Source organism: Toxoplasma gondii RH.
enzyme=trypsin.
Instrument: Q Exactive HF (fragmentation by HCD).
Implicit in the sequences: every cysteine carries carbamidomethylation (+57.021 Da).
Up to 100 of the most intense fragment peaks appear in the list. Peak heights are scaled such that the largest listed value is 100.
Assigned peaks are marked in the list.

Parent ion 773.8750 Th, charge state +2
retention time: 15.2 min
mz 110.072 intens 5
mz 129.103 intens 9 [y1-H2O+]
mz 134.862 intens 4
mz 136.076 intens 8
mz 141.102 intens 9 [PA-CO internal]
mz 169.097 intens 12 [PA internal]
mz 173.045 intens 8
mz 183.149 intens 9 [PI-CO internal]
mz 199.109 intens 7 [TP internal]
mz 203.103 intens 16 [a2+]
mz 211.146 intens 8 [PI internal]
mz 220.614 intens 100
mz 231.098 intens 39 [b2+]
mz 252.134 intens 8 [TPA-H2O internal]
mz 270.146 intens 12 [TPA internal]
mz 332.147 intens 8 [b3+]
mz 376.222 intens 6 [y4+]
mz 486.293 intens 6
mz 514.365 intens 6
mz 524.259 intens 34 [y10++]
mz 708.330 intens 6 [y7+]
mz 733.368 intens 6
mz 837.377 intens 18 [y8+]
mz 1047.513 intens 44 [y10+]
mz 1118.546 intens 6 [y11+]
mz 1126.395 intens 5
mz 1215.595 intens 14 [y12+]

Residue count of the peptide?
Residue count: 15.

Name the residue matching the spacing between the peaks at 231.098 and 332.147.
Observed 101.049, residue mass 101.048, matched to threonine (T).

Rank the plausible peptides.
{"TETPAPIECTAGATK": 0.99}

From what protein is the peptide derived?
SRS34A (BN1205_018330, A0A0F7V1Z5), residues 29 to 43.

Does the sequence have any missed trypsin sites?
Missed sites: 0.